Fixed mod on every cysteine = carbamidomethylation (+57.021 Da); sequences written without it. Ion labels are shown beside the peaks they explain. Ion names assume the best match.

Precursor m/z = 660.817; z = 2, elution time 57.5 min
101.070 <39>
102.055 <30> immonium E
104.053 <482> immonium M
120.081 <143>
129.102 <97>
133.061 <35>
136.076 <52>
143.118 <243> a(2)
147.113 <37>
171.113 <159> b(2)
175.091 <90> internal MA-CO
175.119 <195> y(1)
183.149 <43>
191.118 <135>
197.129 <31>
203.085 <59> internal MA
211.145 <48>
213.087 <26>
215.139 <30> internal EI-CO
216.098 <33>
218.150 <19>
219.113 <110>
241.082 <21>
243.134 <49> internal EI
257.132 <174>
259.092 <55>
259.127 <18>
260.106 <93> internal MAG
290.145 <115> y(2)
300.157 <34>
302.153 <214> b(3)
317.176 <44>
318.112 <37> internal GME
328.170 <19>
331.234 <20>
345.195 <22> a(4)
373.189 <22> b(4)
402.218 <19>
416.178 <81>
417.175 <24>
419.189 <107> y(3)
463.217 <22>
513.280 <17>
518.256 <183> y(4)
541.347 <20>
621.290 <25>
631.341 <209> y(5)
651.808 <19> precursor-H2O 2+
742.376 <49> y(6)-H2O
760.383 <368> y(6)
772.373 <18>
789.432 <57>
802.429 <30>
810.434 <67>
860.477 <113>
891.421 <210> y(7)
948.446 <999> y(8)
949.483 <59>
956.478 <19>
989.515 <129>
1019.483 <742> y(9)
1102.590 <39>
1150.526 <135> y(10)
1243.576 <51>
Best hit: GLMAGMEIVEDR
How sure: 0.99
Could also be: n/a
PTMs: none | Formula: C54H93N15O19S2 | Calculated monoisotopic mass: 1319.6214 Da | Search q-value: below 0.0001 | Taxon: Sordaria macrospora

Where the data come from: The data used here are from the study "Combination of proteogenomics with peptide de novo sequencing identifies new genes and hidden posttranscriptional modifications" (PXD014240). This one is from Sordaria macrospora. Sample details: strain: R19027 (wild type); genotype: wild type; genome: PRJNA391581; material: mycelium; time: 7 days; medium: BMM liquid medium; method: trypsin digestion, pH 8. Digested with trypsin.